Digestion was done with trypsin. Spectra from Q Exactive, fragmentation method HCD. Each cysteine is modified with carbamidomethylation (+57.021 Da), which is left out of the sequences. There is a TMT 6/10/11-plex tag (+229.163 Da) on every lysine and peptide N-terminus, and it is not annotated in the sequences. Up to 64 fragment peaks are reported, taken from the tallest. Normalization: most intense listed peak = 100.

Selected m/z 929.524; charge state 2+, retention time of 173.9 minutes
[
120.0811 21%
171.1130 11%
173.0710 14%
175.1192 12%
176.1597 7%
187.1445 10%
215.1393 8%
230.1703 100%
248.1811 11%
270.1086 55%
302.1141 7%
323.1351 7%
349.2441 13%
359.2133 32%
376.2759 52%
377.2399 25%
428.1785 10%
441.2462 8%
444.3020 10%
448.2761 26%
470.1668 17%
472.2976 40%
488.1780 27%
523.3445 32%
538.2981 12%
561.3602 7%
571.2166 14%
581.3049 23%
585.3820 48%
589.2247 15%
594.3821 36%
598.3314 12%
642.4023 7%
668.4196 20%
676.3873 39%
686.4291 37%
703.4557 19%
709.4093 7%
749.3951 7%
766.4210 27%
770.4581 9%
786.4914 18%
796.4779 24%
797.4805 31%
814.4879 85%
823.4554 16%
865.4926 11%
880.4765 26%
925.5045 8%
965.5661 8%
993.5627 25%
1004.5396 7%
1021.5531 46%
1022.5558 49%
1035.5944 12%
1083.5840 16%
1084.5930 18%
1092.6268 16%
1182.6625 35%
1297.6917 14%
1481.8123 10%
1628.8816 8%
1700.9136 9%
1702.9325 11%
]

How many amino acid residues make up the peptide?
Peptide length = 16 residues.

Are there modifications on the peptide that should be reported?
No, none to report.

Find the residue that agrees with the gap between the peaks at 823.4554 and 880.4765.
The spacing of 57.0211 matches glycine (G), whose residue mass is 57.0215.

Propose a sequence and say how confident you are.
FALDFGLVPAPPAGTR (prob. 0.99)

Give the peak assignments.
120.08 imm. F; 175.12 y1; 230.17 tag ion; 349.24 a1; 377.24 b1; 448.28 b2; 561.36 b3; 581.30 y6-NH3; 598.33 y6; 676.39 b4; 749.40 y8-NH3; 766.42 y8; 823.46 b5; 865.49 y9; 880.48 b6; 965.57 a7; 993.56 b7; 1035.59 y11; 1092.63 b8; 1182.66 y12; 1297.69 y13; 1481.81 y15